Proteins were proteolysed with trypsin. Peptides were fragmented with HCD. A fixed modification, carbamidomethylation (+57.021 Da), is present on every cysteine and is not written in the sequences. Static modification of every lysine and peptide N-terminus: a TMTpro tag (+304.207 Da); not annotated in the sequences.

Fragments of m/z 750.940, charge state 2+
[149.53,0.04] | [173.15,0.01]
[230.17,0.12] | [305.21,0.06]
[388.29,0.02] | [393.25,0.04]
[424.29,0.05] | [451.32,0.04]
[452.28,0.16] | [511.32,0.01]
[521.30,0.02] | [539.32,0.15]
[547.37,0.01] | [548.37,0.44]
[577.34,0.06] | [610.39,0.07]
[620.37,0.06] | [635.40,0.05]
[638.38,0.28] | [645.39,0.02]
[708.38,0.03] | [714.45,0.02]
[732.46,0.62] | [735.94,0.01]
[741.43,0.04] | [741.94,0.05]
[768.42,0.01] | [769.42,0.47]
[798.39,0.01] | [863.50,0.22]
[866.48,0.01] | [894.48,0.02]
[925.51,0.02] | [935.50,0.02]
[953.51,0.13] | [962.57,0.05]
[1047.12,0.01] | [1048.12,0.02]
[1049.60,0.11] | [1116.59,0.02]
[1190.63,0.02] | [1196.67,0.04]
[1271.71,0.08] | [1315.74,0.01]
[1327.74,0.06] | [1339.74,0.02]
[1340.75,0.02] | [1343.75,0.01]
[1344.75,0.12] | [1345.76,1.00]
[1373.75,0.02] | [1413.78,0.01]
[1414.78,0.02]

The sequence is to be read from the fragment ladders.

The precursor's neutral mass is 1499.865 Da, given m/z 750.940 and charge 2+.

Series: y; read from: C-terminus; start: water plus a proton (19.018):
y1 451.32: +432.30 = K(+304.21)
y2 548.37: +97.05 = P
y3 635.40: +87.03 = S
y4 732.46: +97.06 = P
y5 863.50: +131.04 = M
y6 962.57: +99.07 = V
y7 1049.60: +87.03 = S
MH+ - last y ion: 451.27 = F with the terminal +304.21

The b-ion series, read from the N-terminus, with a start of 1.007 (one proton):
b1 452.28: +451.27 = F with the terminal +304.21
b2 539.32: +87.04 = S
b3 638.38: +99.06 = V
b4 769.42: +131.04 = M
b5 866.48: +97.06 = P
b6 953.51: +87.03 = S
Gap between the last b ion and the whole peptide (MH+, less water): 529.35 = a gap that fits K(+304.21) + P (order open)

Assigned peptide FSVMPSPK, theoretical mass 1499.867 Da.

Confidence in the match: very high, 99%
Ion assignments: 732.46 (y(4)+) | 769.42 (b(4)+) | 548.37 (y(2)+) | 638.38 (b(3)+) | 863.50 (y(5)+) | 452.28 (b(1)+) | 539.32 (b(2)+) | 953.51 (b(6)+) | 1049.60 (y(7)+) | 610.39 (a(3)+) | 305.21 (cleaved tag) | 620.37 (b(3)-H2O+) | 635.40 (y(3)+) | 424.29 (a(1)+) | 741.94 (precursor-H2O++) | 962.57 (y(6)+) | 741.43 (a(4)+) | 451.32 (y(1)+) | 714.45 (y(4)-H2O+) | 521.30 (b(2)-H2O+) | 925.51 (a(6)+) | 935.50 (b(6)-H2O+) | 866.48 (b(5)+) | 511.32 (a(2)+)